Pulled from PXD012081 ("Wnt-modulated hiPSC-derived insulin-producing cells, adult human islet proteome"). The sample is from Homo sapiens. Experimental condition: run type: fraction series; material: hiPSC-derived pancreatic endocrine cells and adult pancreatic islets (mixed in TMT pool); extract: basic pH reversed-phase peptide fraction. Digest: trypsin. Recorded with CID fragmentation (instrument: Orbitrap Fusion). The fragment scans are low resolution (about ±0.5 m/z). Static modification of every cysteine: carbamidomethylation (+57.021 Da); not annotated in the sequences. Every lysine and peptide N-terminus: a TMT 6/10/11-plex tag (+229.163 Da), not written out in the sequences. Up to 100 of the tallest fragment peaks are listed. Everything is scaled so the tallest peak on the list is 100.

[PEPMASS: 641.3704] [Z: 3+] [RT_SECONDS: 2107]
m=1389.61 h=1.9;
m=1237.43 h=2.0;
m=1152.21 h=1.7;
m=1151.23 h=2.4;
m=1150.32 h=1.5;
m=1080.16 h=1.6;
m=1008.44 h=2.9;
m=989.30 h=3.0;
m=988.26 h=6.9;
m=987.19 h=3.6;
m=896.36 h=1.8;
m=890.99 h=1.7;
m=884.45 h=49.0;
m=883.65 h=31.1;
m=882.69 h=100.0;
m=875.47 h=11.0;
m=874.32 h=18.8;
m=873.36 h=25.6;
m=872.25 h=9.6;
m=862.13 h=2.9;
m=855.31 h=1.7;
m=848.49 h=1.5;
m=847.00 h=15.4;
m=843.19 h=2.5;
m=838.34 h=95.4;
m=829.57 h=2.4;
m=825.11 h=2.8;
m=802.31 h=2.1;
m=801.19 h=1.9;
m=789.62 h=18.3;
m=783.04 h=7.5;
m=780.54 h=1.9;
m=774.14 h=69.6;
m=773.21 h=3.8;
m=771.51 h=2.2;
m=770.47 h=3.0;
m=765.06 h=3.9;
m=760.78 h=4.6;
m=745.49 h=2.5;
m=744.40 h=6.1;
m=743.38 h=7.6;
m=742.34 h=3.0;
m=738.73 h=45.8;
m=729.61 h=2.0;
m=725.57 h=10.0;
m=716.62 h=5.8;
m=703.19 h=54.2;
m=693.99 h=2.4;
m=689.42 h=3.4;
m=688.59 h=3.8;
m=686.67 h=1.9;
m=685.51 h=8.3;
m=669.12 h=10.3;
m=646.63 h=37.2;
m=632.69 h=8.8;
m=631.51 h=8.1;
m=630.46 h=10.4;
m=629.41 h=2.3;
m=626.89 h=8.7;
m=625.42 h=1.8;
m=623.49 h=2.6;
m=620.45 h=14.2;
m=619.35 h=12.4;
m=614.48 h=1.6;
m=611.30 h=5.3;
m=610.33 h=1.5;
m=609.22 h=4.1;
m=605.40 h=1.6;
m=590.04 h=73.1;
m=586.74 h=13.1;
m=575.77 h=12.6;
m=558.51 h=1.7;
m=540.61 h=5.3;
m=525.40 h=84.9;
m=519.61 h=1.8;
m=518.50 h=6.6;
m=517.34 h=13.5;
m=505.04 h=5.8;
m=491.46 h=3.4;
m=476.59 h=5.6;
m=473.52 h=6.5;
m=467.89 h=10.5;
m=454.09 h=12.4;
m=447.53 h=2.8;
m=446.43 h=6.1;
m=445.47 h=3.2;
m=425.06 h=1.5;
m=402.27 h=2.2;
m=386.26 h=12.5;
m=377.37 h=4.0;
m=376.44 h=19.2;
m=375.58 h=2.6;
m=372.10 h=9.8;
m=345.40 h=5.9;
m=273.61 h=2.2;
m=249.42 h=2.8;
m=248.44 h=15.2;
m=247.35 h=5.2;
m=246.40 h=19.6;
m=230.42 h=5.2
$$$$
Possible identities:
1) DGALVGTACKDK | 0.99
Formula: C74[13C]12H147N18[15N]3O25S
Calculated mass: 1921.0911 Da
Error: -0.9 ppm
Intensity explained: 16%
Bond coverage: 9 of 11
Protein: Coronin-7 (CORO7, P57737)
Location: 179-190
What each peak is:
246.40	y2 2+
372.10	b6 2+
376.44	y1
377.37	y1 isotope
402.27	b2
491.46	y2
619.35	y7 2+
669.12	y8 2+
685.51	b5
686.67	b5 isotope
725.57	y9 2+
742.34	b6
774.14	b11 2+
789.62	y11 2+
1008.44	y4